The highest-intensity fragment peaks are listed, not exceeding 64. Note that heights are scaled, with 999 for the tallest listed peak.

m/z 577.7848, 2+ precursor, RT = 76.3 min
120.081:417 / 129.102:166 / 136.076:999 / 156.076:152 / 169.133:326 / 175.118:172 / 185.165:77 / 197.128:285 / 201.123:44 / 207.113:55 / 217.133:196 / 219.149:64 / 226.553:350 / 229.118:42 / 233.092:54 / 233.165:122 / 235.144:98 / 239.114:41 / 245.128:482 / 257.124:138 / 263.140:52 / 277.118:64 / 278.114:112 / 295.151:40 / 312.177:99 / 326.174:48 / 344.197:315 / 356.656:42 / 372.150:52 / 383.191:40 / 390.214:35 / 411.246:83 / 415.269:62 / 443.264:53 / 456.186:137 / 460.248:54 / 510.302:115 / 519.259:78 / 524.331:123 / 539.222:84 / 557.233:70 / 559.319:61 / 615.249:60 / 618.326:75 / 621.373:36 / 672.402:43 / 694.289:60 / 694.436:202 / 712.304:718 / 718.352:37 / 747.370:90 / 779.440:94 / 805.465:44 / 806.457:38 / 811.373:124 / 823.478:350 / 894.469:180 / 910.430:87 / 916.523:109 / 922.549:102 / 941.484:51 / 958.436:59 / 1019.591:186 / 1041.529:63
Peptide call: VPFVPGWDTH (99%)
Elemental formula: C56H75N13O14; Share of listed intensity explained: 35%; Cleavages seen: 7 of 9; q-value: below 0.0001; From protein: Isoleucine--tRNA ligase (ileS, Q9XDB4); Position in protein: 88-97; Precursor neutral mass: 1153.555 Da
Matched peaks: y6 (712.304) | imm F (120.081) | a2 (169.133) | b3 (344.197) | b2 (197.128) | y1 (156.076) | y2 (257.124) | int PGWD (456.186) | y7 (811.373) | int PGWDT (557.233) | a4 (415.269) | y5 (615.249) | y6-H2O (694.289) | y8 (958.436) | b4 (443.264) | y3 (372.150) | y6²⁺ (356.656) | y2-H2O (239.114)

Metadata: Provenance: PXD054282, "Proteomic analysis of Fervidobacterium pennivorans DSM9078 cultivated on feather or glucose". Organism: Fervidobacterium pennivorans DSM 9078. Conditions of this sample: strain: DSM 9078; genome: CP003260. Proteins were cut into peptides with trypsin. The instrument was Orbitrap Exploris 480.